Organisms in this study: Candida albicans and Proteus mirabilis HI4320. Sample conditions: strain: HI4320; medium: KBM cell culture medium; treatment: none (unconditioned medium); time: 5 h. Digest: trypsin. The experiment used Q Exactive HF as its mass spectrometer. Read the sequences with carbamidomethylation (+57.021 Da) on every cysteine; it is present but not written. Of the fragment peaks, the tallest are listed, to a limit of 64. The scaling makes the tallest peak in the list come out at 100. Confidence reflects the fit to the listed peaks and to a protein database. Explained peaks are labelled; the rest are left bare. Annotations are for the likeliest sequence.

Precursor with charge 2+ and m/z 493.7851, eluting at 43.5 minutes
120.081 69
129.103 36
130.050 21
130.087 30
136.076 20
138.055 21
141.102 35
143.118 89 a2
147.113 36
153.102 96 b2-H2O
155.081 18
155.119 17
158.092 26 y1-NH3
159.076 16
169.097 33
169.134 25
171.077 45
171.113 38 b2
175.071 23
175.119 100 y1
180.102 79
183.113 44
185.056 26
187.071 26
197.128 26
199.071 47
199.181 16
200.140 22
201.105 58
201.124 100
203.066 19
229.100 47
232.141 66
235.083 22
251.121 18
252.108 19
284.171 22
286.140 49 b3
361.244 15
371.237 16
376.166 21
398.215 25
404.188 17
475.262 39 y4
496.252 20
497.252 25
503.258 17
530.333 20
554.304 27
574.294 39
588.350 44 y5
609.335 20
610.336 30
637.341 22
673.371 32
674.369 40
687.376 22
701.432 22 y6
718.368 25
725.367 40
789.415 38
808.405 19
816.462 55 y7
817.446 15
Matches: {"AVDILTQAR": "secure, 99%"}
Mods: none; Chemical formula: C42H75N13O14; Explained intensity: 25%; Bond coverage: 5 of 8; Organism: Proteus mirabilis; Order not fixed by the main ion series: A1-V2, T6-A8